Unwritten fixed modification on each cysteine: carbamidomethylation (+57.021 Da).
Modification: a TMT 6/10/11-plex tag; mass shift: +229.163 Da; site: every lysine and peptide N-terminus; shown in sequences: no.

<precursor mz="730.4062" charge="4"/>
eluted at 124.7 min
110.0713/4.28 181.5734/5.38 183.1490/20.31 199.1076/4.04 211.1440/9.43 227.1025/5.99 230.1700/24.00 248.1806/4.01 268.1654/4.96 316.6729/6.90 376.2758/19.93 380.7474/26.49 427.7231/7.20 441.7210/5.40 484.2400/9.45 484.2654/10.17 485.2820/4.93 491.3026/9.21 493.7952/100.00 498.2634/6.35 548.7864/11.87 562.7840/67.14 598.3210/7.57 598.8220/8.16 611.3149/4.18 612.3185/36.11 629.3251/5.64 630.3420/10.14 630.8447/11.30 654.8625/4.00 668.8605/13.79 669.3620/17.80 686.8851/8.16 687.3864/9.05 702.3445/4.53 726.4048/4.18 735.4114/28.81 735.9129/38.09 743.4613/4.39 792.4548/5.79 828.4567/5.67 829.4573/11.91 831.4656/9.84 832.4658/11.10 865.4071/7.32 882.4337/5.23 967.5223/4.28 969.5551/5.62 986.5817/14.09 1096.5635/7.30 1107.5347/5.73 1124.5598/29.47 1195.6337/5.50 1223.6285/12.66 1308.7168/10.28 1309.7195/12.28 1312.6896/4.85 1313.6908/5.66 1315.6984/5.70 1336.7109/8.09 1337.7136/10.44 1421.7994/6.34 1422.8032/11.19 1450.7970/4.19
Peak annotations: 183.1490: LP-CO internal | 199.1076: PE-CO internal | 211.1440: LP internal | 227.1025: PE internal | 230.1700: cleaved tag | 268.1654: PLG internal | 316.6729: b3²⁺ | 376.2758: y1 | 380.7474: y4²⁺ | 441.7210: b5²⁺ | 484.2400: PLGTD internal | 485.2820: y6-NH3²⁺ | 491.3026: y2 | 493.7952: y6²⁺ | 498.2634: b6²⁺ | 562.7840: b7²⁺ | 611.3149: PELRD internal | 612.3185: b8²⁺ | 630.3420: y9²⁺ | 630.8447: y9²⁺ M+1 | 668.8605: b9²⁺ | 669.3620: b9²⁺ M+1 | 686.8851: y10²⁺ | 687.3864: y10²⁺ M+1 | 702.3445: b4-NH3 | 726.4048: y11-H2O²⁺ | 735.4114: y11²⁺ | 735.9129: y11²⁺ M+1 | 743.4613: y4-NH3 | 865.4071: b5-NH3 | 882.4337: b5 | 969.5551: y6-NH3 | 986.5817: y6 | 1096.5635: a7 | 1107.5347: b7-NH3 | 1124.5598: b7 | 1195.6337: a8 | 1223.6285: b8 | 1308.7168: a9 | 1309.7195: a9 M+1 | 1336.7109: b9 | 1337.7136: b9 M+1
Best candidate: MRDSYIEVLLPLGTDPELRDK
Estimated probability: 99%
Formula: C124[13C]8H218N30[15N]2O39S | Calculated monoisotopic mass: 2917.5989 Da | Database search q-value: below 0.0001 | Protein match: Acyl-coenzyme A thioesterase 9, mitochondrial (Acot9, Q9R0X4) | Protein positions: 82-102 | Protein's organism: Mus musculus | Measured neutral mass: 2917.596 Da | Order not fixed by the main ion series: M1-D3, S4-Y5, G13-D15, P16-E17, L18-R19

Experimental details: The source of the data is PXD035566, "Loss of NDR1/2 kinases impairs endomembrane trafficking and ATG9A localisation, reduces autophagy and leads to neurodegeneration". The sample analysed here came from Mus musculus. Hippocampus lysis, trypsin digestion, TMT 10-plex labelling, pooling, C18 cleanup, sequential TiO2/Fe-NTA phosphoenrichment (flow-through for total proteome), high-pH reversed-phase fractionation; DDA on Orbitrap Eclipse with HCD MS2 or SPS MS3. Recorded for this sample: strain: C57BL/6J background; material: hippocampus; time: postnatal day 20; extract: total proteome (phospho-enrichment flow-through), high-pH reversed-phase fraction; tmt mix: 5 control and 5 Ndr1/2 double knockout hippocampi; fraction: high-pH fraction 4. Cleavage enzyme: trypsin. The mass spectrometer used was Orbitrap Eclipse, with HCD as the fragmentation method.